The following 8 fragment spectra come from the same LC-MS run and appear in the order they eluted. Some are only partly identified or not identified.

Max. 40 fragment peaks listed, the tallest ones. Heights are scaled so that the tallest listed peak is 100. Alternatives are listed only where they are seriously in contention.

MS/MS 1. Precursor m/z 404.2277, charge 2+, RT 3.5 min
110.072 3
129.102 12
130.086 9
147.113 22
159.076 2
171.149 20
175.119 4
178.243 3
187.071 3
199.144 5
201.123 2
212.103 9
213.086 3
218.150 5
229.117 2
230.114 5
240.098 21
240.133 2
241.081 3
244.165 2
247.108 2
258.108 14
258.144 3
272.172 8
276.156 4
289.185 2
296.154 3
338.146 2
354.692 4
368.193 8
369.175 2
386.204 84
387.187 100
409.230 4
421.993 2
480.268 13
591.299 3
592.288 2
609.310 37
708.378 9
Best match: VVEAHPR, almost certain
Modifications: none; Measured neutral mass: 806.441 Da
Matched peaks: 110.072 imm. H, 171.149 a2, 175.119 y1, 199.144 b2, 272.172 y2, 296.154 y5-H2O++, 338.146 EAH internal, 354.692 y6++, 409.230 y3, 480.268 y4, 591.299 y5-H2O, 592.288 y5-NH3, 609.310 y5, 708.378 y6

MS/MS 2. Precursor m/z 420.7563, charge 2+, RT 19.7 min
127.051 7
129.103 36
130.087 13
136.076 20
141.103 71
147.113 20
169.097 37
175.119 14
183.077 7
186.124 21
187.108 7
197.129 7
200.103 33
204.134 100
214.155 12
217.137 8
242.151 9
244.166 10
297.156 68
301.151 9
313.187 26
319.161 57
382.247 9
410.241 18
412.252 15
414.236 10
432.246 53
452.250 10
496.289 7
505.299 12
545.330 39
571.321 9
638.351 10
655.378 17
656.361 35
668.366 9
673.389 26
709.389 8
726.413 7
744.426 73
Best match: RLPEIGR, more likely than not
Measured neutral mass: 839.498 Da
Matched peaks: 175.119 y1, 496.289 b4, 571.321 y5
Probable co-eluting peptide: PAQILDGK (2+), giving 147.113 y1, 169.097 b2, 204.134 y2, 297.156 b3, 319.161 y3, 410.241 b4, 432.246 y4, 545.330 y5, 638.351 b6, 673.389 y6, 744.426 y7

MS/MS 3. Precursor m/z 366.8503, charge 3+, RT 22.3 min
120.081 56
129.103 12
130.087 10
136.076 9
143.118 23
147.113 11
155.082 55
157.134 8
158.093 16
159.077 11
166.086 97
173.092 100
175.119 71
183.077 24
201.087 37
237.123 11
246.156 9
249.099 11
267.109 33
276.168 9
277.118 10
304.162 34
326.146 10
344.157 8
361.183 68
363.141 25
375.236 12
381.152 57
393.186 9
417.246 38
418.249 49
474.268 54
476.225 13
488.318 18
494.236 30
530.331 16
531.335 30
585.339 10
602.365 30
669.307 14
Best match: EHNLMIGER, almost certain
Modifications: none; Measured neutral mass: 1097.529 Da
Matched peaks: 158.093 y1-NH3, 175.119 y1, 249.099 b2-H2O, 267.109 b2, 304.162 y2, 344.157 y3-NH3, 361.183 y3, 363.141 b3-H2O, 381.152 b3, 474.268 y4, 476.225 b4-H2O, 494.236 b4

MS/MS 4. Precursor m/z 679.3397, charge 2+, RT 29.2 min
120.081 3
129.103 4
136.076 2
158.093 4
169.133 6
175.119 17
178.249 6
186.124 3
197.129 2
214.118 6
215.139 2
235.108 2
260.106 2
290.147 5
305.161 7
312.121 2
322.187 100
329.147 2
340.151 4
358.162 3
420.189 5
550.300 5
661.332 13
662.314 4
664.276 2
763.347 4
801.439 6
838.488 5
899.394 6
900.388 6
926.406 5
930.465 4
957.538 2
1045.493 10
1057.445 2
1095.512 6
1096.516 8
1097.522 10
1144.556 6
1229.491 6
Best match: VNVDENQELAAR, highly likely
Modifications: none; Measured neutral mass: 1356.665 Da
Matched peaks: 158.093 y1-NH3, 175.119 y1, 186.124 a2, 214.118 b2, 930.465 y8, 1045.493 y9, 1144.556 y10

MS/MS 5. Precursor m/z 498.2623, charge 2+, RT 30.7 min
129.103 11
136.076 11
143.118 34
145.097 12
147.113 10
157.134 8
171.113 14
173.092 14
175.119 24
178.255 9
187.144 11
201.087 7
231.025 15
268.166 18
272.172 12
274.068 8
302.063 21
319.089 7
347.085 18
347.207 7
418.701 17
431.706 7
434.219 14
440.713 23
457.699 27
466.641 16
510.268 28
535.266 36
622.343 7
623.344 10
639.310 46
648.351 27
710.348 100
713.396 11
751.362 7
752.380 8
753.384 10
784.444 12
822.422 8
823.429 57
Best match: ATIAEYATR, almost certain
Modifications: none; Measured neutral mass: 994.510 Da
Matched peaks: 136.076 imm. Y, 145.097 a2, 173.092 b2, 175.119 y1, 201.087 AE internal, 268.166 b3-H2O, 347.207 y3, 510.268 y4, 639.310 y5, 710.348 y6, 823.429 y7

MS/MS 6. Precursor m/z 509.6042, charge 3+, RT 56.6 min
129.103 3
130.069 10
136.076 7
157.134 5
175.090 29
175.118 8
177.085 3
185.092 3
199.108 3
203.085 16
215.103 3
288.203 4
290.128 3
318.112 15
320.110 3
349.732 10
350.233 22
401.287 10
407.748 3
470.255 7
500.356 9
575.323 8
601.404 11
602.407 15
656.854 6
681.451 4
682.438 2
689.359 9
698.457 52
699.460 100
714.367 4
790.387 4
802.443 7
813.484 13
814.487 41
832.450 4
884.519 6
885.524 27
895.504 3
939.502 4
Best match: VDYPLHLGVTEAGR, highly likely
Modifications: none; Measured neutral mass: 1525.791 Da
Matched peaks: 136.076 imm. Y, 175.118 y1, 215.103 b2, 470.255 y9++, 575.323 y11++, 656.854 y12++, 689.359 y7, 714.367 y13++, 802.443 y8, 939.502 y9
Probable co-eluting peptide: MADPTVILR (2+), giving 203.085 b2, 288.203 y2, 318.112 b3, 401.287 y3, 500.356 y4, 601.404 y5, 698.457 y6, 813.484 y7, 884.519 y8

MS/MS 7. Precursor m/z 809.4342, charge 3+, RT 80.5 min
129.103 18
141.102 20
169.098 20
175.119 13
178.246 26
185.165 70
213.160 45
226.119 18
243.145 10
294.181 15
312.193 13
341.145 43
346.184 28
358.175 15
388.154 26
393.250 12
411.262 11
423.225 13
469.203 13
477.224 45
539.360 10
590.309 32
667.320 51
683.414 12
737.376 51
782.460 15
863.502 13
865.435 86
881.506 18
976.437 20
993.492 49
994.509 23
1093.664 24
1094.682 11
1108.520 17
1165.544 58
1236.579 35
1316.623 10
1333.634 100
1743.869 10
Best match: LVIDNKPLTVPAGDQGAFIMGNR, almost certain
Modifications: none; Measured neutral mass: 2425.281 Da
Matched peaks: 141.102 PA-CO internal, 169.098 PA internal, 175.119 y1, 185.165 a2, 213.160 b2, 226.119 PAG internal, 243.145 NK internal, 294.181 PLT-H2O internal, 312.193 PLT internal, 341.145 PAGD internal, 346.184 y3, 358.175 DNK internal, 411.262 PLTV internal, 469.203 PAGDQ internal, 477.224 y4, 590.309 y5, 667.320 y13++, 683.414 b6, 737.376 y6, 865.435 y8, 993.492 y9, 1093.664 b10, 1108.520 y10, 1165.544 y11, 1236.579 y12, 1333.634 y13

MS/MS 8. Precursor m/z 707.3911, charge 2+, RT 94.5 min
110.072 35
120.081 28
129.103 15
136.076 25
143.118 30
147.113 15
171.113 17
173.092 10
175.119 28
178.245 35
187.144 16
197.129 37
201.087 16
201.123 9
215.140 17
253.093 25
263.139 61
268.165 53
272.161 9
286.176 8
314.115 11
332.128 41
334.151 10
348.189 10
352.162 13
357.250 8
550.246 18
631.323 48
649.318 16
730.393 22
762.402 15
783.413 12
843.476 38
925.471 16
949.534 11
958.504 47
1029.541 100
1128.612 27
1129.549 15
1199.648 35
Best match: HDVLAFLTAVAEK, highly likely
Modifications: none; Measured neutral mass: 1412.768 Da
Matched peaks: 110.072 imm. H, 120.081 imm. F, 129.103 y1-H2O, 147.113 y1, 253.093 b2, 334.151 b3-H2O, 352.162 b3, 949.534 y9

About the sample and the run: Source organism: Moorella thermoacetica ATCC 39073. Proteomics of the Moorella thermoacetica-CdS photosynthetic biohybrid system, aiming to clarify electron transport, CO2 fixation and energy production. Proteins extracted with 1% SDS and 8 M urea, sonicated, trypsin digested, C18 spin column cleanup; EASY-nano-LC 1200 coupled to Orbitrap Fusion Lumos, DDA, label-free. Conditions of this sample: strain: ATCC 39073. The sample was digested using trypsin. Spectra were acquired by HCD fragmentation; the instrument was Orbitrap Fusion Lumos.